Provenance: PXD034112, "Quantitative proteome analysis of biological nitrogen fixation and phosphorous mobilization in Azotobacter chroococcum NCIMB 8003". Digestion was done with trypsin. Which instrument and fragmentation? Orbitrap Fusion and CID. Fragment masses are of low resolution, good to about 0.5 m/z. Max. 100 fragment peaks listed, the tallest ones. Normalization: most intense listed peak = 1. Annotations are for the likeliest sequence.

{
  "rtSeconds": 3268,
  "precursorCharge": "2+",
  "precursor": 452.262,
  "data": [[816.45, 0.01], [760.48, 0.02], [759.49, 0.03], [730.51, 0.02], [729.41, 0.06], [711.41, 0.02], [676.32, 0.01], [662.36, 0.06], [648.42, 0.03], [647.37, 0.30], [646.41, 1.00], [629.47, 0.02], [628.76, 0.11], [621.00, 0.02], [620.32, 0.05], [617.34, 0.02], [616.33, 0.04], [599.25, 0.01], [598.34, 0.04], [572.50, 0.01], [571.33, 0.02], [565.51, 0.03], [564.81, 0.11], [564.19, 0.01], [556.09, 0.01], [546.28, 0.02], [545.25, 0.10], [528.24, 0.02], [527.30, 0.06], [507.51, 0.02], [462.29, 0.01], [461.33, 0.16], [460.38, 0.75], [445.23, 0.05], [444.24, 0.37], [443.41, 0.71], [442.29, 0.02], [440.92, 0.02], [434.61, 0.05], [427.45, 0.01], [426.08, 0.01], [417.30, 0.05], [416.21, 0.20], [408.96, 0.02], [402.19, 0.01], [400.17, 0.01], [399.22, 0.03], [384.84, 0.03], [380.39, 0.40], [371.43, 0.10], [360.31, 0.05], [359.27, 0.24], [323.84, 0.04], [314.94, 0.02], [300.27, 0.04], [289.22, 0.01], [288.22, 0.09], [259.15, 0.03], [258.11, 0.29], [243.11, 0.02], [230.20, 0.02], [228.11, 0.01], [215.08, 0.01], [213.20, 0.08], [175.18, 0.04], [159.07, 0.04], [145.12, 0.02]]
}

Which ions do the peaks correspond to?
159.07 immonium W | 175.18 y1 | 230.20 a3 | 258.11 b3 | 288.22 y2 | 323.84 y5^2 | 359.27 y3 | 360.31 y3+i | 371.43 y6-H2O^2 | 380.39 y6^2 | 416.21 a4 | 443.41 parent-H2O^2 | 460.38 y4 | 461.33 y4+i | 527.30 b5-H2O | 528.24 b5-H2O+i | 545.25 b5 | 546.28 b5+i | 598.34 b6-H2O | 599.25 b6-H2O+i | 616.33 b6 | 617.34 b6+i | 646.41 y5 | 647.37 y5+i | 711.41 b7-H2O | 729.41 b7 | 730.51 b7+i | 759.49 y6 | 760.48 y6+i

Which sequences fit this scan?
SGLWTALR - confident